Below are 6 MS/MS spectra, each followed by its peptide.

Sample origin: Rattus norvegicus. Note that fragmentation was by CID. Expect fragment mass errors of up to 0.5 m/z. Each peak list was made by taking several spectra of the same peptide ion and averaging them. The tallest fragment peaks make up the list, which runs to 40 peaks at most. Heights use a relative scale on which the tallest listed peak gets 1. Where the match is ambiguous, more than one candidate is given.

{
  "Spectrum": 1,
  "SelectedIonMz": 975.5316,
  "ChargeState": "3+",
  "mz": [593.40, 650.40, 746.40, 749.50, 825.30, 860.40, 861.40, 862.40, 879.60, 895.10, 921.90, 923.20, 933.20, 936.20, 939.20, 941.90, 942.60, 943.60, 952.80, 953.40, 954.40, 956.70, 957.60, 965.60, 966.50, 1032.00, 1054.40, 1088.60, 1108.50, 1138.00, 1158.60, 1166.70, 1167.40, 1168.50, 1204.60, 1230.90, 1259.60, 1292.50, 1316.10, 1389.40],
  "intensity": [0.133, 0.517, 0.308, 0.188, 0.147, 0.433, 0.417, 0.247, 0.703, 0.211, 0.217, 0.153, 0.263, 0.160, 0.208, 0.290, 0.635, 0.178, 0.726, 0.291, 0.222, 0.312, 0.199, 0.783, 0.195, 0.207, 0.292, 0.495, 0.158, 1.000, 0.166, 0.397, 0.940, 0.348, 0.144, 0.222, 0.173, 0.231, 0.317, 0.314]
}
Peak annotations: {"b22++": 1138.00, "b10": 1167.40, "y18++": 879.60, "y6": 650.40, "b21++": 1088.60, "b23++": 1166.70, "b10 isotope": 1168.50, "b26++": 1316.10, "b27++": 1389.40, "b9": 1054.40, "y25++": 1292.50, "b24++": 1230.90, "b20++": 1032.00, "y7": 749.50, "b25++": 1259.60, "y19++": 936.20, "b15++": 825.30, "y12": 1204.60, "y5": 593.40}
Likeliest peptide: IQVPQVM(+15.99)LELPGTQVAGGDLLVGEGIFK (90%)
Intensity explained: 51%; Backbone bonds with an ion: 13 of 27; Taxon: Rattus norvegicus

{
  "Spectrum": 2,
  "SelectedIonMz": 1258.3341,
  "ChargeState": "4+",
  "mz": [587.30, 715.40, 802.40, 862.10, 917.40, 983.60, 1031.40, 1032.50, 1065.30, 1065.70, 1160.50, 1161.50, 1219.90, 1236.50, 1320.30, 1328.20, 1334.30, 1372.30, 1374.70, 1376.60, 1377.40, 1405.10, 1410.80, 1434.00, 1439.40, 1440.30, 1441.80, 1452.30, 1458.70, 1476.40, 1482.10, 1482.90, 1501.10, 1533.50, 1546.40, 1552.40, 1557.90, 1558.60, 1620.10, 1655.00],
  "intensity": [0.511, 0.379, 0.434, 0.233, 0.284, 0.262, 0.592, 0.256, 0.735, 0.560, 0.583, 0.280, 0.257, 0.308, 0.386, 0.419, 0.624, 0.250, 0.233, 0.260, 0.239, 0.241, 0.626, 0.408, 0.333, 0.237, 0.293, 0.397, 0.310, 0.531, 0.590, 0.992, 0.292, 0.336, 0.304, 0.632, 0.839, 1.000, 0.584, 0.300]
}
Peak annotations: {"b45+++": 1557.90, "b18++": 1065.30, "b37+++": 1334.30, "y11": 1031.40, "b42+++": 1482.10, "y12": 1160.50, "y6": 587.30, "y9": 802.40, "b24++": 1320.30, "y8": 715.40, "y31++": 1533.50, "b40+++": 1439.40, "b41+++": 1458.70, "y33++": 1655.00, "b43+++": 1501.10, "y10": 917.40, "y12 isotope": 1161.50, "b17++": 983.60, "b25++": 1376.60, "b34+++": 1219.90, "y11 isotope": 1032.50, "b38+++": 1372.30, "b15++": 862.10, "y14": 1374.70}
Likeliest peptide: KTPDDIEKDETYSSIDQYPASALALESSSNAEAETLENDSGAGGLGQR (90%)
Intensity explained: 55%; Backbone bonds with an ion: 15 of 47; Taxon: Rattus norvegicus

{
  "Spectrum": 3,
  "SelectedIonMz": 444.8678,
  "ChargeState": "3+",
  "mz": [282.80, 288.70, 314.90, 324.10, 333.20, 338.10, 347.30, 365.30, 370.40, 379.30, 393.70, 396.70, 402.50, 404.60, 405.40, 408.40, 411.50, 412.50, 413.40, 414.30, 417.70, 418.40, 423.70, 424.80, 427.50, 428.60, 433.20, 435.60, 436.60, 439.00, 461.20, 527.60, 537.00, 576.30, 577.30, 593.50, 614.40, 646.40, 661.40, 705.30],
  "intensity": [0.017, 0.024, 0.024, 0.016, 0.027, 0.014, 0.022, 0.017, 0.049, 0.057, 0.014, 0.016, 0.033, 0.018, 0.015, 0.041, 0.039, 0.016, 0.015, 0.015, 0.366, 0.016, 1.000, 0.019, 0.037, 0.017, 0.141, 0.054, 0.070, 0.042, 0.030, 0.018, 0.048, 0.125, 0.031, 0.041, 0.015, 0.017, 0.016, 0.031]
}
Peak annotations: {"y4": 576.30, "b7++": 436.60, "b6++": 379.30, "y4 isotope": 577.30, "y5": 705.30, "y3": 461.20, "y2": 333.20, "y4++": 288.70}
Likeliest peptide: M(+15.99)LHETEDQWK (99%)
Intensity explained: 15%; Backbone bonds with an ion: 4 of 9; Taxon: Rattus norvegicus

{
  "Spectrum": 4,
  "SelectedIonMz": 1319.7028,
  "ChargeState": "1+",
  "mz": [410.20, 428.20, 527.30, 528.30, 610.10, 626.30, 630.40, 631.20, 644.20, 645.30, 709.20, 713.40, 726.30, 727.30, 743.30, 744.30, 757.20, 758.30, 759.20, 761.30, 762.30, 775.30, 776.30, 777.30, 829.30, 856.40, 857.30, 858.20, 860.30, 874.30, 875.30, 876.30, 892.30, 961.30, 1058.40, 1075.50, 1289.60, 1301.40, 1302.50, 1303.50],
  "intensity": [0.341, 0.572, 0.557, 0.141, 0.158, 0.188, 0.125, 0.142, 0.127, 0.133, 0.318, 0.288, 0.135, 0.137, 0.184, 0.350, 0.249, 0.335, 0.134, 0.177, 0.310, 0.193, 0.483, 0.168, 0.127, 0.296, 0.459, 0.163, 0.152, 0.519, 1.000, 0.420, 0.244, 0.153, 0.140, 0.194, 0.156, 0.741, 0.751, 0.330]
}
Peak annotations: {"y4": 428.20, "y5": 527.30, "b8-H2O": 874.30, "b7-NH3": 776.30, "y4-H2O": 410.20, "y7": 713.40, "b8": 892.30, "y10": 1075.50, "b7-H2O": 775.30, "y6": 626.30, "b7-NH3 isotope": 777.30, "y8": 860.30, "y5 isotope": 528.30, "b10-H2O": 1058.40}
Likeliest peptide: IMNTFSVVPSPK (99%)
Intensity explained: 35%; Backbone bonds with an ion: 6 of 11

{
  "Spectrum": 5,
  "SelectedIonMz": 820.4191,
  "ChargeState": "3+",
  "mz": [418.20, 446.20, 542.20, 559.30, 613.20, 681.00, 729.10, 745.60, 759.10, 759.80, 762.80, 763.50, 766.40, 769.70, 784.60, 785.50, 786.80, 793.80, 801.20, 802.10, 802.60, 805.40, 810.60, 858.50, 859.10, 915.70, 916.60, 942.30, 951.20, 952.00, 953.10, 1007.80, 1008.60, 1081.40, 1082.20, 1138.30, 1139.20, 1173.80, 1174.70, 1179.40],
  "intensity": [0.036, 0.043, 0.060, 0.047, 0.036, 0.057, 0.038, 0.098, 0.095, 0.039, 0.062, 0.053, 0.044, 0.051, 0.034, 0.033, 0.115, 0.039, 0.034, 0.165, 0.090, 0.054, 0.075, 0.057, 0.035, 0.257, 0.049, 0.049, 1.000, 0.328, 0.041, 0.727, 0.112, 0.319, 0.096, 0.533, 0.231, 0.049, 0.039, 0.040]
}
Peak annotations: {"y15++": 951.20, "y16++": 1007.80, "y18++": 1138.30, "y17++": 1081.40, "y14++": 915.70, "y12++": 802.10, "b13++ or y11++": 745.60, "y18+++": 759.10, "y13++": 858.50, "y10++": 681.00, "y19++": 1173.80, "b5": 559.30, "b4": 446.20}
Likeliest peptide: LANFIANILENYLYHC(+57.02)LYSK (99%)
Intensity explained: 64%; Backbone bonds with an ion: 9 of 19; Taxon: Rattus norvegicus

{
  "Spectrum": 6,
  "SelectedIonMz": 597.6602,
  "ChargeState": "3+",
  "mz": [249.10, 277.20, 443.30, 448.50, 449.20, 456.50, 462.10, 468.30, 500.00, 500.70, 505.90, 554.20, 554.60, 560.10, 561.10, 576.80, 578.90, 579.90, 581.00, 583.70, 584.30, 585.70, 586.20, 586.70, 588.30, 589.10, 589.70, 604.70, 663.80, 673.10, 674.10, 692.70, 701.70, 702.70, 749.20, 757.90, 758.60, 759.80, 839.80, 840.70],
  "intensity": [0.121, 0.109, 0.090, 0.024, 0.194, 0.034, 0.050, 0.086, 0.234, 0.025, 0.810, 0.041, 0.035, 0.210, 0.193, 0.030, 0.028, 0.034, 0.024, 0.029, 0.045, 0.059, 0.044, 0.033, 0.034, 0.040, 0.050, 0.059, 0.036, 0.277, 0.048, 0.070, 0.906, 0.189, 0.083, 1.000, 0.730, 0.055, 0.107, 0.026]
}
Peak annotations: {"y13++": 757.90, "y12++": 701.70, "y13+++": 505.90, "y11++": 673.10, "y14+++": 560.10, "y11+++": 449.20, "a2": 249.10, "b2": 277.20, "y14++": 839.80, "y12+++": 468.30, "y13-H2O++": 749.20, "b5": 584.30}
Likeliest peptide: LYLGHSYVTAIRNQR (99%)
Intensity explained: 63%; Backbone bonds with an ion: 5 of 14; Taxon: Rattus norvegicus